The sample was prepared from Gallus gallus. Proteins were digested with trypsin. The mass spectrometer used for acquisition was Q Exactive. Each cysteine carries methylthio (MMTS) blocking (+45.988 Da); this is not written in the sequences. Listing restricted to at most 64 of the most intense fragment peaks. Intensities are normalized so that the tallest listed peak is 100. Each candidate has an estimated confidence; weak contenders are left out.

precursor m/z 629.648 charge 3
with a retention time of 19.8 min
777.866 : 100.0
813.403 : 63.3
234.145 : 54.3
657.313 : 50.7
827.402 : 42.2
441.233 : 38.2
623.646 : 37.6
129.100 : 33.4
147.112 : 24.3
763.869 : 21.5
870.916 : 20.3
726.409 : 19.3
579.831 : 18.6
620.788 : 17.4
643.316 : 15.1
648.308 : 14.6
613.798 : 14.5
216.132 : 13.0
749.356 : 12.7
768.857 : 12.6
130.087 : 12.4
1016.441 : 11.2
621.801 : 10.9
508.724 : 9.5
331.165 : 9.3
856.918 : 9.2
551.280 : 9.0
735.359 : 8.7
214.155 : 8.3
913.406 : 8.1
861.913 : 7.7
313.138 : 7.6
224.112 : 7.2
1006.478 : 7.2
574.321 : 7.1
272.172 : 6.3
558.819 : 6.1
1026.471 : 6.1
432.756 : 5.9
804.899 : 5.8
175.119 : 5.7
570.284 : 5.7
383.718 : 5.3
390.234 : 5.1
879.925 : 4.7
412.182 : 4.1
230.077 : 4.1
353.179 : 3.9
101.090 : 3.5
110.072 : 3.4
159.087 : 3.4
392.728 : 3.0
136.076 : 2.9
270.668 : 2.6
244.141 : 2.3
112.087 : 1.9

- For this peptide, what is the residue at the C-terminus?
  It is lysine (K).

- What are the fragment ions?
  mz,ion
112.087,immonium R-NH3
130.087,y1-NH3
147.112,y1
216.132,y2-H2O
234.145,y2
383.718,b6^2
390.234,y4
441.233,b7^2
570.284,b11^2
574.321,y6
613.798,b12^2
623.646,precursor-H2O^3
648.308,b13-H2O^2
657.313,b13^2
749.356,b15^2
768.857,b16-H2O^2
777.866,b16^2
827.402,b17^2
856.918,y18-H2O^2
861.913,b18-H2O^2
870.916,b18^2
1006.478,y12

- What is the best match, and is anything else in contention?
  1. RVQRPEDGSGGSSPSGVSK (0.99)

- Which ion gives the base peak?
  The ion at m/z 777.866 is b16^2, corresponding to the first 16 residues (RVQRPEDGSGGSSPSG), charge 2+.

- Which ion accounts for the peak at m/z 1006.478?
  Peak at m/z 1006.478, assigned y12: the last 12 residues (GSGGSSPSGVSK), charge 1+.